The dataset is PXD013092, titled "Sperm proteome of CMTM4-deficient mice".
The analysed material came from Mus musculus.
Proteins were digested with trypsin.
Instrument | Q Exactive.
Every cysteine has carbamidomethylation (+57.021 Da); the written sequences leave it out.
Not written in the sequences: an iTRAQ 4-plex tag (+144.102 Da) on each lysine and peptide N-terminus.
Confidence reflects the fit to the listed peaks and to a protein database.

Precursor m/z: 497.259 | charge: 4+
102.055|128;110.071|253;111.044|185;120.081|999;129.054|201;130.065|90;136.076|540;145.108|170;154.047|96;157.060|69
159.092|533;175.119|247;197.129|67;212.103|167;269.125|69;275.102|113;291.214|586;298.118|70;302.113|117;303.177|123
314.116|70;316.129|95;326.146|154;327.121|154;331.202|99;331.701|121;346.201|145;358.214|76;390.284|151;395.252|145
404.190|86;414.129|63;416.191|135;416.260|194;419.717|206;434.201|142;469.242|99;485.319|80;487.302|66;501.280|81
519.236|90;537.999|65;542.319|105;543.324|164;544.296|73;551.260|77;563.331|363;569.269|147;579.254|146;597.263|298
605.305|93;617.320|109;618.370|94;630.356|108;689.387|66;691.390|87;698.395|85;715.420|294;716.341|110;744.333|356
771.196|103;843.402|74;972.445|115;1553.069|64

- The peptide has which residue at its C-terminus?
  It is lysine (K).

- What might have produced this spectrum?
    N[Deamidated]SSYFVEWIPNNVK | 95%

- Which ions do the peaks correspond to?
  291.21	y1
390.28	y2
618.37	y4
715.42	y5
358.21	y5^2
434.20	b3
597.26	b4
744.33	b5
843.40	b6
972.45	b7
487.30	y3-NH3
698.40	y5-NH3
416.19	b3-H2O
579.25	b4-H2O
569.27	a4
716.34	a5
212.10	internal-PN
298.12	internal-EW-H2O
316.13	internal-EW
326.15	internal-PNN
102.06	imm E
120.08	imm F
136.08	imm Y
159.09	imm W
145.11	tag ion

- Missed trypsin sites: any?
  It has none.

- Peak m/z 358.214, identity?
  The m/z 358.214 peak is y5^2, meaning the last 5 residues (PNNVK), charge 2+.

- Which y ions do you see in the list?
  y1, y2, y4 and y5.